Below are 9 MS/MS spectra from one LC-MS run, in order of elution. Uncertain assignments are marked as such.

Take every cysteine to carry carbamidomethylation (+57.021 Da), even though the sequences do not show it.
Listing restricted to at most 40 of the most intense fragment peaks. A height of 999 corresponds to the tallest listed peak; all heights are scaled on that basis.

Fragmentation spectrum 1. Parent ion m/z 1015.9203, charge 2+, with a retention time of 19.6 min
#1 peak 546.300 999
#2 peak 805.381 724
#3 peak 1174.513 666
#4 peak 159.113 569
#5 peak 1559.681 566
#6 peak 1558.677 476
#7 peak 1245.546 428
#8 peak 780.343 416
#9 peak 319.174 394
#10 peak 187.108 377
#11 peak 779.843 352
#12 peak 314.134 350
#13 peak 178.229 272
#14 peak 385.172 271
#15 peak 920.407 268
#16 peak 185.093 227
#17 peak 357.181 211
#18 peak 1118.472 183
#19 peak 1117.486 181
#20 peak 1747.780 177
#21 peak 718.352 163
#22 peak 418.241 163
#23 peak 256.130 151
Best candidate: SVSTPSEAGS[+79.9663]QDSGDGAVGSR (99%)
Marked peaks: 546.300 -> y_6, 805.381 -> y_9, 1174.513 -> y_13-98, 159.113 -> a_2, 1559.681 -> y_17-98 iso1, 1558.677 -> y_17-98, 1245.546 -> y_14-98, 780.343 -> y_17-98^2 iso1, 319.174 -> y_3, 187.108 -> b_2, 779.843 -> y_17-98^2, 314.134 -> int. PSE, 385.172 -> int. PSEA, 920.407 -> y_10, 185.093 -> int. PS, 357.181 -> b_4-18, 1117.486 -> y_12-98, 718.352 -> y_8, 418.241 -> y_4, 256.130 -> b_3-18

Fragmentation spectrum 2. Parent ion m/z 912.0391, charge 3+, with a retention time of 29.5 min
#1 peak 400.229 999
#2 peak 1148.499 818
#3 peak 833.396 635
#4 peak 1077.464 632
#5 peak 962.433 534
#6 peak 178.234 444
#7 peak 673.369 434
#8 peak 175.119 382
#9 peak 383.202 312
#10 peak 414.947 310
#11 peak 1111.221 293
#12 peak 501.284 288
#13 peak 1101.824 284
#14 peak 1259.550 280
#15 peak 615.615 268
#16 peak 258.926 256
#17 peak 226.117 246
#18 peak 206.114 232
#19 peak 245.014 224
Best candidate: SGT[+79.9663]PPRPGS[+79.9663]VTNM[+15.9949]QADECTATPQR (35%); or S[+79.9663]GT[+79.9663]PPRPGSVTNM[+15.9949]QADECTATPQR (20%); or SGT[+79.9663]PPRPGSVT[+79.9663]NM[+15.9949]QADECTATPQR (20%); or S[+79.9663]GTPPRPGS[+79.9663]VTNM[+15.9949]QADECTATPQR (5%); or none of these (20%)
Localization is not certain.
Marked peaks, assuming the first: 400.229 -> y_3, 1148.499 -> y_10, 833.396 -> y_7, 1077.464 -> y_9, 962.433 -> y_8, 673.369 -> y_6, 175.119 -> y_1, 383.202 -> y_3-17, 501.284 -> y_4, 1259.550 -> y_11-17, 226.117 -> int. PQ

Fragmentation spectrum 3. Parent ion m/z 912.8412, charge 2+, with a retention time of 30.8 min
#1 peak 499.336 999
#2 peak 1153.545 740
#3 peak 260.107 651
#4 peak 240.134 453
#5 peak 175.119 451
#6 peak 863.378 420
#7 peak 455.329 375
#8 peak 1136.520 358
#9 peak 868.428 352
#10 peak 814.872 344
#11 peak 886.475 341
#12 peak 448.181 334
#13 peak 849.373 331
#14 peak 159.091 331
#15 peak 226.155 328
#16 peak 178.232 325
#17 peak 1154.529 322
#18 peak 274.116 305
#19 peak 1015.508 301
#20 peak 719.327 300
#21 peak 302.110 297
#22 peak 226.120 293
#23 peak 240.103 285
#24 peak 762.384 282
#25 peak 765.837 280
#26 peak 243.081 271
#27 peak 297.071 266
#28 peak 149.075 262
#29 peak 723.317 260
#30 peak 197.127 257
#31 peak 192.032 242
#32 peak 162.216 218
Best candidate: S[+79.9663]S[+79.9663]DWSSEEEEPVRK (20%); or S[+79.9663]SDWSS[+79.9663]EEEEPVRK (20%); or S[+79.9663]SDWS[+79.9663]SEEEEPVRK (5%); or SS[+79.9663]DWSS[+79.9663]EEEEPVRK (5%); or none of these (50%)
Localization is not certain.
Marked peaks, assuming the first: 499.336 -> y_4, 886.475 -> y_7, 159.091 -> imm W, 1015.508 -> y_8

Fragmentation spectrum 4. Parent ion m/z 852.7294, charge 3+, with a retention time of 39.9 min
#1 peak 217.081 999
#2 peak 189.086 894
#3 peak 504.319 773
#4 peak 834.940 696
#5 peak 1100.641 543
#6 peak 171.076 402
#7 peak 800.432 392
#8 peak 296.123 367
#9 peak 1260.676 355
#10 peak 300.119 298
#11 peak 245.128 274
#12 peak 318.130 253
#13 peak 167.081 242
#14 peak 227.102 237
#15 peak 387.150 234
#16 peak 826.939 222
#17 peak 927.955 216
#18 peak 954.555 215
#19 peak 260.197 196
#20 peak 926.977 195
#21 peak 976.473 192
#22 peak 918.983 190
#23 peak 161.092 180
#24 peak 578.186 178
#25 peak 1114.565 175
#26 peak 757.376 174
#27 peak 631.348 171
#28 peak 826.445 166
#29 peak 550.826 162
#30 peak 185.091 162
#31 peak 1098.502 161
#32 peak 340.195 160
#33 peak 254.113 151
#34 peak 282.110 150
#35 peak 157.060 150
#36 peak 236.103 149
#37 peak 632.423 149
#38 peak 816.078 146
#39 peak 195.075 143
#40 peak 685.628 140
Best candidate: SETSSNPSS[+79.9663]PEICPNKEKPFIK (85%); or none of these (15%)
Marked peaks: 217.081 -> b_2, 189.086 -> a_2, 504.319 -> y_4, 834.940 -> y_14-98^2, 1100.641 -> y_9, 800.432 -> y_13^2, 1260.676 -> y_10, 300.119 -> b_3-18, 245.128 -> int. PF, 318.130 -> b_3, 167.081 -> int. PS-18, 227.102 -> int. PE, 387.150 -> b_4-18, 260.197 -> y_2, 926.977 -> y_16-98^2, 578.186 -> int. PSS[+79.9663]PE, 550.826 -> y_9^2, 185.091 -> int. PS, 340.195 -> int. PNK

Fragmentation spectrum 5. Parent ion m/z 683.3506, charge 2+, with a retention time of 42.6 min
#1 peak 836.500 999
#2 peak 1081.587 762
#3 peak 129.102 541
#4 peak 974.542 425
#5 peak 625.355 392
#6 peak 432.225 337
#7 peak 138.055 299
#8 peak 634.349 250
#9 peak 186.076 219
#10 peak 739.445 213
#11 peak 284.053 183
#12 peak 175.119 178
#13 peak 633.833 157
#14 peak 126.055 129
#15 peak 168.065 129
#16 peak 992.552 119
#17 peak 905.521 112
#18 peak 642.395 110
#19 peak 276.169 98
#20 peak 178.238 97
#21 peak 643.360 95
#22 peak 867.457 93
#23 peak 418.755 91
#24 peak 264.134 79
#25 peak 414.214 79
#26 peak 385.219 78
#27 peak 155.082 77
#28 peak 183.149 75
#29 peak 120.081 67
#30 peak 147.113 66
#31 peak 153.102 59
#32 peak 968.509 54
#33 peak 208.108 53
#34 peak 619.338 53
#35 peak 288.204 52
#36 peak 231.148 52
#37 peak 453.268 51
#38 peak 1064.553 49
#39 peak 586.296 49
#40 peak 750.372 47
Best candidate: KFSS[+79.9663]PPPLAVSR (95%)
Marked peaks: 836.500 -> y_8, 432.225 -> b_4-98, 739.445 -> y_7, 175.119 -> y_1, 992.552 -> y_10-98, 905.521 -> y_9-98, 642.395 -> y_6, 276.169 -> b_2, 418.755 -> y_8^2, 120.081 -> imm F, 453.268 -> y_9-98^2

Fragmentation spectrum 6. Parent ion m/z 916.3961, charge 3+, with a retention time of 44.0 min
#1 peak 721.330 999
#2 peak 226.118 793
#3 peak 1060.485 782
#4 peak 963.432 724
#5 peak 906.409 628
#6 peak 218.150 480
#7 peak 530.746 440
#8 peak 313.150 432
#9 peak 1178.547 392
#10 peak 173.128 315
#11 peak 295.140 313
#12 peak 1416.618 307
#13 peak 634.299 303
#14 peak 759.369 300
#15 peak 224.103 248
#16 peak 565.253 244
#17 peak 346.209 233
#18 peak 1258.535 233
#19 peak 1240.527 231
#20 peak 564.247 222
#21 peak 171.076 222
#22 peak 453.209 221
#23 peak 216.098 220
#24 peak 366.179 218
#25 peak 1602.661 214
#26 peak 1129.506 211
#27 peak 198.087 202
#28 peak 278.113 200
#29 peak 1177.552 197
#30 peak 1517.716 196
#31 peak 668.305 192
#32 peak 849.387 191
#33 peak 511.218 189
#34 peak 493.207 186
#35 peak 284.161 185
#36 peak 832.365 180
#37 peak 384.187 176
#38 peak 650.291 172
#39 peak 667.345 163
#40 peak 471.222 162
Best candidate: QSPQSASLTFGEGTES[+79.9663]PGGQSCQQAK (95%)
Marked peaks: 721.330 -> y_6, 226.118 -> int. PQ, 1060.485 -> y_10, 963.432 -> y_9, 906.409 -> y_8, 218.150 -> y_2, 530.746 -> y_10^2, 313.150 -> b_3, 295.140 -> b_3-18, 1416.618 -> y_14-98, 634.299 -> y_5, 565.253 -> y_11-98^2, 346.209 -> y_3, 216.098 -> b_2, 1129.506 -> y_11-98, 198.087 -> b_2-18, 668.305 -> b_7-18, 849.387 -> y_7, 511.218 -> b_5-17, 832.365 -> y_7-17, 384.187 -> int. PQSA, 471.222 -> int. PQSAS

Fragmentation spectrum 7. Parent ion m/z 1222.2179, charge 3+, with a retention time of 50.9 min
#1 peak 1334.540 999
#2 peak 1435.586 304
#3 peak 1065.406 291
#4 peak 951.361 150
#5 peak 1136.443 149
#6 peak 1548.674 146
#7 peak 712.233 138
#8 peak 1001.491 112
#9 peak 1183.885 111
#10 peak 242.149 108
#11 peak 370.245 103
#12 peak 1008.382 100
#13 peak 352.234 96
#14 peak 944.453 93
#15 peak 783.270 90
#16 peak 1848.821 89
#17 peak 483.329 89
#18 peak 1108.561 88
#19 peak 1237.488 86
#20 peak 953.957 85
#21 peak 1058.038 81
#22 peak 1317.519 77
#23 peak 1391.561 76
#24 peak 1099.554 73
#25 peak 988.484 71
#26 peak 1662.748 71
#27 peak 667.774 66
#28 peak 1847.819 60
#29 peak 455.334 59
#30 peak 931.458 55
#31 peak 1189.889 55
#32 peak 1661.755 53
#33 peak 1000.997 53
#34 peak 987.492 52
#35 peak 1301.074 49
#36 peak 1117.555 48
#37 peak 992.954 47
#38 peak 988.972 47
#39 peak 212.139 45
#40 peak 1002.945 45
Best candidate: KLQLGTS[+79.9663]QEGQGQTGSHGELLTPTAGGPAAGCCCR (35%); or KLQLGT[+79.9663]SQEGQGQTGSHGELLTPTAGGPAAGCCCR (20%); or KLQLGTSQEGQGQT[+79.9663]GSHGELLTPTAGGPAAGCCCR (20%); or KLQLGTSQEGQGQTGS[+79.9663]HGELLTPTAGGPAAGCCCR (15%)
Localization is not certain.
Marked peaks, assuming the first: 1334.540 -> y_13, 1435.586 -> y_14, 1065.406 -> y_10, 951.361 -> y_8, 1136.443 -> y_11, 1548.674 -> y_15, 712.233 -> y_5, 242.149 -> int. LQ, 370.245 -> b_3, 1008.382 -> y_9, 352.234 -> b_3-18, 783.270 -> y_6, 1848.821 -> y_18 iso1, 483.329 -> b_4, 1237.488 -> y_12, 1317.519 -> y_13-17, 1662.748 -> b_16-18, 667.774 -> y_13^2, 1847.819 -> y_18, 455.334 -> a_4, 1661.755 -> y_16

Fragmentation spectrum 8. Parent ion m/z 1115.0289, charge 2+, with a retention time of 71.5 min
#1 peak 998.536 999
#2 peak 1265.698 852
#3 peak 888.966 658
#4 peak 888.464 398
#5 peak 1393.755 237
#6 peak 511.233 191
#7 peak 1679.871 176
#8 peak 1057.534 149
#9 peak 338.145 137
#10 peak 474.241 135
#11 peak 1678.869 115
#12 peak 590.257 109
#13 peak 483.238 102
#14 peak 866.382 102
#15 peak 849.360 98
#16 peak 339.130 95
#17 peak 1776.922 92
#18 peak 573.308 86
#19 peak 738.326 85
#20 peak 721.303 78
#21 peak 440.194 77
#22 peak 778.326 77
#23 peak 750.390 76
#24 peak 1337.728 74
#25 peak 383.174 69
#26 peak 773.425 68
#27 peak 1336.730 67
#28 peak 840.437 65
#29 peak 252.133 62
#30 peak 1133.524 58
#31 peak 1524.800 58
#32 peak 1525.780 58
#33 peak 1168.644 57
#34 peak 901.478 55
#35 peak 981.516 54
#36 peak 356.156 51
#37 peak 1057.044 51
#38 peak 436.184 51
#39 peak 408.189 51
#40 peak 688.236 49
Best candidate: QSGT[+79.9663]PPGMGAPGIPGASIVGGAGGR (70%); or QS[+79.9663]GTPPGMGAPGIPGASIVGGAGGR (30%)
Localization is not certain.
Marked peaks, assuming the first: 998.536 -> y_12, 1265.698 -> y_15, 888.966 -> y_21^2 iso1, 888.464 -> y_21^2, 1393.755 -> y_17, 511.233 -> int. PPGMGA, 1679.871 -> y_20 iso1, 474.241 -> y_6, 1678.869 -> y_20, 866.382 -> b_10-98, 573.308 -> y_7, 738.326 -> b_8-98, 440.194 -> int. PPGMG, 1337.728 -> y_16 iso1, 383.174 -> int. PPGM, 773.425 -> y_9, 1336.730 -> y_16, 252.133 -> int. PPG, 1524.800 -> y_18, 1168.644 -> y_14, 901.478 -> y_11, 981.516 -> y_12-17, 356.156 -> b_4-98, 688.236 -> b_7-17

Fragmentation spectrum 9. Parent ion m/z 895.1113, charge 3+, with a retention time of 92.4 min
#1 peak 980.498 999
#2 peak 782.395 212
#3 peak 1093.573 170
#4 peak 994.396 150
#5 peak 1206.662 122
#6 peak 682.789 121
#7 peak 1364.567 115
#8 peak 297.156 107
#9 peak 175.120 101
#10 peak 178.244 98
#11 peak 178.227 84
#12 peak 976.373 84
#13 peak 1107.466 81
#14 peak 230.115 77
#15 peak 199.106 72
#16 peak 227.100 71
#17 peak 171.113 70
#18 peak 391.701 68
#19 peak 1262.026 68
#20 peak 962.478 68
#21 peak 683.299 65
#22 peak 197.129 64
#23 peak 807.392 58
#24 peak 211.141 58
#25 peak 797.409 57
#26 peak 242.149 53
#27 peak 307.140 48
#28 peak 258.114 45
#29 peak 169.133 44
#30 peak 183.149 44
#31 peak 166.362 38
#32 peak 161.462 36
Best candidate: EVRTS[+79.9663]PEDLQELLLPTPLEMHR (75%); or EVRT[+79.9663]SPEDLQELLLPTPLEMHR (10%)
Localization is not certain.
Marked peaks, assuming the first: 980.498 -> y_8, 782.395 -> y_6, 1093.573 -> y_9, 1206.662 -> y_10, 682.789 -> b_11^2, 1364.567 -> b_11, 175.120 -> y_1, 976.373 -> b_8-18, 1107.466 -> b_9, 199.106 -> int. PT, 227.100 -> int. PE, 171.113 -> int. PT-28, 391.701 -> y_6^2, 962.478 -> y_8-18, 211.141 -> int. LP, 242.149 -> int. LQ, 183.149 -> int. LP-28

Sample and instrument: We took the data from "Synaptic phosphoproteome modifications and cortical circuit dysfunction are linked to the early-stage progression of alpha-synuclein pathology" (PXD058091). The sample was prepared from Mus musculus. Experimental condition: strain: C57; material: sensorimotor cortex homogenate; treatment: alpha-synuclein preformed fibrils; time: 3 months post-injection; extract: phosphopeptide enrichment (PolyMAC). Peptides were generated by digestion with trypsin. Mass spectrometer Orbitrap Fusion Lumos, fragmentation HCD.